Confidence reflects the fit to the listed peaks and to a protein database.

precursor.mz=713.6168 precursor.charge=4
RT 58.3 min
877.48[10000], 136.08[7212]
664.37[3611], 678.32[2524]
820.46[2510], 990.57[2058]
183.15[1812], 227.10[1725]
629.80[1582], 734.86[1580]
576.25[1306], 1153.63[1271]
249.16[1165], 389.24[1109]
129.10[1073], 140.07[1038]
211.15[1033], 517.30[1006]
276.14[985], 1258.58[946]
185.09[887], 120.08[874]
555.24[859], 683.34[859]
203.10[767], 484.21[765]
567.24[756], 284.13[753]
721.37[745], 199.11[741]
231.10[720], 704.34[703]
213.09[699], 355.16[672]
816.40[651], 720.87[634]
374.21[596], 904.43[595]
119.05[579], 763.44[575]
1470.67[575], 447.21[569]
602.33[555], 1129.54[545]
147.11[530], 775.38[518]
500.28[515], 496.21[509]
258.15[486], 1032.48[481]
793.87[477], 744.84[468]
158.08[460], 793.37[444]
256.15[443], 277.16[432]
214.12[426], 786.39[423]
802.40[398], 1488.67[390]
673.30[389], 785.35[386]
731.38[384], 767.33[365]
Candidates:
1) ETPEGAEAKPWYEPIYLGGVFQLEK [99%]
Modified residues: none
Chemical formula: C134H195N29O40
Mass error: +9.3 ppm
Cleavages seen: 12 of 24
Protein: Tumor necrosis factor (TNF, P01375)
Species: Homo sapiens
Order taken from the database: E1-T2, P3-E13, L23-E24
Peak annotations: 120.08 F immonium, 129.10 y1-H2O+, 136.08 Y immonium, 147.11 y1+, 183.15 internal PI-CO, 199.11 internal TP, 203.10 a2+, 211.15 internal PI, 213.09 b2-H2O+, 214.12 internal GGV, 227.10 internal PE, 231.10 b2+, 258.15 y2-H2O+, 276.14 internal FQ, 284.13 internal PEG, 355.16 internal PEGA, 374.21 internal PIY, 389.24 y3+, 447.21 internal PWY, 484.21 internal PEGAE, 496.21 b5-H2O+, 500.28 y4-NH3+, 517.30 y4+, 555.24 internal PEGAEA, 567.24 b6-H2O+, 576.25 internal PWYE, 664.37 y5+, 673.30 internal PWYEP, 744.84 b13++, 763.44 y6+, 767.33 b8-H2O+, 786.39 internal PWYEPI, 793.37 b14++, 793.87 b14++ isotope, 820.46 y7+, 877.48 y8+, 990.57 y9+, 1153.63 y10+, 1470.67 b13-H2O+, 1488.67 b13+

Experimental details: The sample is from Homo sapiens. Proteins were proteolysed with trypsin. Peptide fragmentation: HCD.